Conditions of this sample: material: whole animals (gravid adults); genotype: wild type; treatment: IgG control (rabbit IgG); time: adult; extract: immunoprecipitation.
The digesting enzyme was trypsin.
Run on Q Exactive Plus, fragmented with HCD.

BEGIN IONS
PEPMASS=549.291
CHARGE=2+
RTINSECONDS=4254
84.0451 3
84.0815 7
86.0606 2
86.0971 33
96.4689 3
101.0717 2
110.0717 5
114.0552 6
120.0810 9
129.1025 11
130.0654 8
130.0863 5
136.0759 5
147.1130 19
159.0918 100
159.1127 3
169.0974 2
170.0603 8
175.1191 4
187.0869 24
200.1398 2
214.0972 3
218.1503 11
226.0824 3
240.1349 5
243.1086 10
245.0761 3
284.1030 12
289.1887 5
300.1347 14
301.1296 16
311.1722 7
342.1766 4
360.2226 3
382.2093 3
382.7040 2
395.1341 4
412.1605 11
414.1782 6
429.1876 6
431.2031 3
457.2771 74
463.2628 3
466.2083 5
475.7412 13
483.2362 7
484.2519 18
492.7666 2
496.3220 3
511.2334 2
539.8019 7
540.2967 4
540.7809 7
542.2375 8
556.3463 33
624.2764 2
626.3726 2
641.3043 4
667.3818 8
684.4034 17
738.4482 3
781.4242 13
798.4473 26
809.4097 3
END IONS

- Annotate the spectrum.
  84.0451 [imm(Q-NH3)] | 84.0815 [imm(K-NH3)] | 86.0606 [a1] | 101.0717 [imm(Q)] | 114.0552 [b1] | 129.1025 [y1-H2O] | 130.0863 [y1-NH3] | 147.1130 [y1] | 159.0918 [imm(W)] | 169.0974 [PA internal] | 200.1398 [y2-H2O] | 218.1503 [y2] | 240.1349 [PAA internal] | 243.1086 [NQ internal] | 289.1887 [y3] | 300.1347 [b2] | 301.1296 [WN internal] | 311.1722 [PAAA internal] | 342.1766 [NQV internal] | 360.2226 [y4] | 414.1782 [b3] | 429.1876 [WNQ internal] | 457.2771 [y5] | 484.2519 [y9-NH3++] | 492.7666 [y9++] | 540.7809 [p-NH3++] | 542.2375 [b4] | 556.3463 [y6] | 624.2764 [b5-NH3] | 641.3043 [b5] | 667.3818 [y7-NH3] | 684.4034 [y7] | 781.4242 [y8-NH3] | 798.4473 [y8]

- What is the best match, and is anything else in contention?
  (+42.01)-AWNQVPAAAK
Match probability: 99%

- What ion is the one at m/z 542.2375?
  Assignment for m/z 542.2375: b4, i.e. the first 4 residues (AWNQ), charge 1+.

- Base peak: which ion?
  m/z 159.0918: imm(W), the immonium ion of tryptophan.